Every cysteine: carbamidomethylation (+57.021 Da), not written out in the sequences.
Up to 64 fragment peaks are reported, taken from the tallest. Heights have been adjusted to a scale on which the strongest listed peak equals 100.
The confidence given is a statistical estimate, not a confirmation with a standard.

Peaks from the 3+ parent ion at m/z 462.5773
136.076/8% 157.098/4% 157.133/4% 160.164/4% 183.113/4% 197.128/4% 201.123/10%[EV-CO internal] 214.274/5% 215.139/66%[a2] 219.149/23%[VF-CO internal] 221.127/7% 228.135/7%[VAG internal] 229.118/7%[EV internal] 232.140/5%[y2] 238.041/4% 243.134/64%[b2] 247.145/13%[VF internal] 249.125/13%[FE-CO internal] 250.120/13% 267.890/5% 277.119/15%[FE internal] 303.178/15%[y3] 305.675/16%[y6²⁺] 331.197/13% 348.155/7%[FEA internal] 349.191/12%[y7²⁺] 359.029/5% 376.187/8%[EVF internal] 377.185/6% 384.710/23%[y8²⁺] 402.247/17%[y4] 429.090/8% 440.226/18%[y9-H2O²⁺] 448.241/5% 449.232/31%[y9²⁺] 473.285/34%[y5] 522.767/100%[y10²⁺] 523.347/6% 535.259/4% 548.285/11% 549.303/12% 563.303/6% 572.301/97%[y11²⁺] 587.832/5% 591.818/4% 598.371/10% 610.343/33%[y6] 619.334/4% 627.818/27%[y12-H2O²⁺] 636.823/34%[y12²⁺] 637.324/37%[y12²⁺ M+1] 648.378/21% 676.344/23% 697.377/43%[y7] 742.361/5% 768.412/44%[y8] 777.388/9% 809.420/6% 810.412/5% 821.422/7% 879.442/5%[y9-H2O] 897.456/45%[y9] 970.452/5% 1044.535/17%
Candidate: IEVFEASHAVAGR
Reliability: high
Alternative assignments: nothing close
PTMs: none
Precursor error: +0.1 ppm
Matched intensity: 77%
From protein: Ribonuclease Y (rny, A0A0D8FUI8)
Position in protein: 13-25
Measured neutral mass: 1384.710 Da
Residues the ladder does not order: G12-R13
Probable second peptide in the scan: NYVAFPSK, 2+, precursor 463.24. Ions: y3 331.197, b3 377.185, y5 549.303, y6 648.378

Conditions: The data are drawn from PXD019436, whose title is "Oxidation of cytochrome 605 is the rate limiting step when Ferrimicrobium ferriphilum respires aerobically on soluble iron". organism=Ferrimicrobium acidiphilum DSM 19497. Sample details: strain: DSM 19497; material: cells. Digestion was done with trypsin. Recorded with HCD fragmentation (instrument: Orbitrap Fusion).